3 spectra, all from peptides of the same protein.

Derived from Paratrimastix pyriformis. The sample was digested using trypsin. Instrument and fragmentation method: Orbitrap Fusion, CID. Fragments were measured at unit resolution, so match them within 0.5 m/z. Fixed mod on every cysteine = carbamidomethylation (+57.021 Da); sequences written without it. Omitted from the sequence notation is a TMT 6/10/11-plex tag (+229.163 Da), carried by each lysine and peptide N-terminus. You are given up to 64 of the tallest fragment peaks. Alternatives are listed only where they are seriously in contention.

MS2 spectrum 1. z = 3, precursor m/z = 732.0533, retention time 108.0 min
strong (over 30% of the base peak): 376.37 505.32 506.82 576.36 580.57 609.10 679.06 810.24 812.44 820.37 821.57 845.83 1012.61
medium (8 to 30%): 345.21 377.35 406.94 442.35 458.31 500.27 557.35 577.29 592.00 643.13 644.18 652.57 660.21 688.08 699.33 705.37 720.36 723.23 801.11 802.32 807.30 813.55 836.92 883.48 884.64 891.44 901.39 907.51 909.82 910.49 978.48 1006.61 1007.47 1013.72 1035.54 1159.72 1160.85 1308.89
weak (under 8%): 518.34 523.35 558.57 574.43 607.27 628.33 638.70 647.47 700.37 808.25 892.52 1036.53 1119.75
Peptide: NGVQALAEFGSADEAEK, almost certain
Assigned peaks:
| m/z | ion |
|---|---|
| 376.37 | y1 |
| 377.35 | y1 M+1 |
| 406.94 | b6(2+) |
| 500.27 | b3 |
| 505.32 | y2 |
| 506.82 | b8(2+) |
| 518.34 | y8(2+) |
| 576.36 | y3 |
| 577.29 | y3 M+1 |
| 580.57 | b9(2+) |
| 592.00 | y9(2+) |
| 609.10 | b10(2+) |
| 628.33 | b4 |
| 647.47 | y10-H2O(2+) |
| 652.57 | b11(2+) |
| 679.06 | b12-H2O(2+) |
| 688.08 | b12(2+) |
| 699.33 | b5 |
| 700.37 | b5 M+1 |
| 705.37 | y4 |
| 801.11 | b14-H2O(2+) |
| 810.24 | b14(2+) |
| 812.44 | b6 |
| 813.55 | b6 M+1 |
| 820.37 | y5 |
| 845.83 | b15(2+) |
| 883.48 | b7 |
| 884.64 | b7 M+1 |
| 891.44 | y6 |
| 892.52 | y6 M+1 |
| 909.82 | b16(2+) |
| 978.48 | y7 |
| 1012.61 | b8 |
| 1013.72 | b8 M+1 |
| 1035.54 | y8 |
| 1036.53 | y8 M+1 |
| 1159.72 | b9 |

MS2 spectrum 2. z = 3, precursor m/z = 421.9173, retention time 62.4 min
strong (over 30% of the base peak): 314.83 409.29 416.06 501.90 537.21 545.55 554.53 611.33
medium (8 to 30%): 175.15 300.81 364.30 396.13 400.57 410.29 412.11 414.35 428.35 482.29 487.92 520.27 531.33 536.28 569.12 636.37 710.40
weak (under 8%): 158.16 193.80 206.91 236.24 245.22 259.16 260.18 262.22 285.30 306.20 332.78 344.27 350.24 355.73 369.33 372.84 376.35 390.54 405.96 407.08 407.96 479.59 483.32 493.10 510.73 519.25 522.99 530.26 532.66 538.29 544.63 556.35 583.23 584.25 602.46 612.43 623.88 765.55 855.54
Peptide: RLEVQFSR, almost certain
Assigned peaks:
| m/z | ion |
|---|---|
| 158.16 | y1-NH3 |
| 175.15 | y1 |
| 262.22 | y2 |
| 314.83 | b3(2+) |
| 364.30 | b4(2+) |
| 409.29 | y3 |
| 410.29 | y3 M+1 |
| 416.06 | prec-H2O(3+) |
| 428.35 | b5(2+) |
| 482.29 | b2-NH3 |
| 483.32 | b2-NH3 M+1 |
| 501.90 | b6(2+) |
| 520.27 | y4-NH3 |
| 536.28 | b7-H2O(2+) |
| 537.21 | y4 |
| 538.29 | y4 M+1 |
| 545.55 | b7(2+) |
| 611.33 | b3-NH3 |
| 612.43 | b3-NH3 M+1 |
| 636.37 | y5 |
| 765.55 | y6 |
| 855.54 | b5 |

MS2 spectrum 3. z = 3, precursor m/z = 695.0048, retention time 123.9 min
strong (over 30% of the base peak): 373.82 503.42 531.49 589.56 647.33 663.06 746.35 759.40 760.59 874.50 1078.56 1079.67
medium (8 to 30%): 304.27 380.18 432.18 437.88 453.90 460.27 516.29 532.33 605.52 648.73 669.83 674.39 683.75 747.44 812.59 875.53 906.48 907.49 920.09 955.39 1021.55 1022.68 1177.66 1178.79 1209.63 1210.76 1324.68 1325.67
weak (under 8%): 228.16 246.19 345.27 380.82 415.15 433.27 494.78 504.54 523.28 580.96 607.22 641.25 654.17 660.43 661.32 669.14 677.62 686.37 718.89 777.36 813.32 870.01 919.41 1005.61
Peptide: AGSAMVQMGDFPMADVAR, almost certain
Assigned peaks:
| m/z | ion |
|---|---|
| 228.16 | y2-H2O |
| 246.19 | y2 |
| 345.27 | y3 |
| 373.82 | b6(2+) |
| 380.18 | y7(2+) |
| 437.88 | b7(2+) |
| 453.90 | y8(2+) |
| 460.27 | y4 |
| 503.42 | b8(2+) |
| 516.29 | b4 |
| 589.56 | b10(2+) |
| 605.52 | y11(2+) |
| 647.33 | b5 |
| 660.43 | y12-H2O(2+) |
| 663.06 | b11(2+) |
| 718.89 | y13(2+) |
| 746.35 | b6 |
| 747.44 | b6 M+1 |
| 759.40 | y7 |
| 760.59 | y7 M+1 |
| 777.36 | b13(2+) |
| 812.59 | b14(2+) |
| 870.01 | b15(2+) |
| 874.50 | b7 |
| 875.53 | b7 M+1 |
| 906.48 | y8 |
| 907.49 | y8 M+1 |
| 919.41 | b16(2+) |
| 955.39 | b17(2+) |
| 1005.61 | b8 |
| 1021.55 | y9 |
| 1078.56 | y10 |
| 1177.66 | b10 |
| 1178.79 | b10 M+1 |
| 1209.63 | y11 |
| 1324.68 | b11 |

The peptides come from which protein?
Heterogeneous nuclear ribonucleoprotein L (PAPYR_4141, A0ABQ8UKL2).

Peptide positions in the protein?
NGVQALAEFGSADEAEK (157-173), AGSAMVQMGDFPMADVAR (355-372), RLEVQFSR (384-391).

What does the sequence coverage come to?
The sequence coverage is 43 of 530 residues, equal to 8%.